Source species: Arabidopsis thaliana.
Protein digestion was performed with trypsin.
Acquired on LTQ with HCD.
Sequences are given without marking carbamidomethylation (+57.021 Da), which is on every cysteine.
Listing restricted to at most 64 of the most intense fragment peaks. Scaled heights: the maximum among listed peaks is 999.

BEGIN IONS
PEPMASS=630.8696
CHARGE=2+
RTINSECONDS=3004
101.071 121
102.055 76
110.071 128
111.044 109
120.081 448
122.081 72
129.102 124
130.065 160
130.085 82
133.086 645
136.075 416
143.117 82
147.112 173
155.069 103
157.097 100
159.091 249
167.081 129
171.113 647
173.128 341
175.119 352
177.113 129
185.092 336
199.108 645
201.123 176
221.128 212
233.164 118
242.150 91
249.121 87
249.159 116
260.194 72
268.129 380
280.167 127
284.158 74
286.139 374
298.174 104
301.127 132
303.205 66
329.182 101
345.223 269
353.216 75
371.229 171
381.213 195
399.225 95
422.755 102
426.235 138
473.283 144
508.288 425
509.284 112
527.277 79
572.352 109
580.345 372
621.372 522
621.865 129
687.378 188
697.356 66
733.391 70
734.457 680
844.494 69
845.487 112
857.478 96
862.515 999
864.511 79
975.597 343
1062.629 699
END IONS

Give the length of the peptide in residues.
11 amino acid residues.

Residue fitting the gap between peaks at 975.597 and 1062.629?
Taking the difference yields 87.032, in agreement with serine (S), residue mass 87.032.

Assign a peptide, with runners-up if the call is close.
TPSIQLLYGLR
Confidence: secure, 99%
Other candidates: nothing close

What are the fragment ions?
- 101.071: Q immonium
- 136.075: Y immonium
- 157.097: internal PS-CO
- 167.081: internal PS-H2O
- 171.113: a2
- 173.128: internal SI-CO
- 175.119: y1
- 185.092: internal PS
- 199.108: b2
- 201.123: internal SI
- 242.150: internal IQ
- 268.129: b3-H2O
- 280.167: internal PSI-H2O
- 286.139: b3
- 298.174: internal PSI
- 329.182: internal SIQ
- 345.223: y3
- 371.229: a4
- 381.213: b4-H2O
- 399.225: b4
- 426.235: internal PSIQ
- 508.288: y4
- 527.277: b5
- 580.345: y10^2
- 621.372: y5
- 621.865: parent-H2O^2
- 734.457: y6
- 845.487: y7-NH3
- 862.515: y7
- 975.597: y8
- 1062.629: y9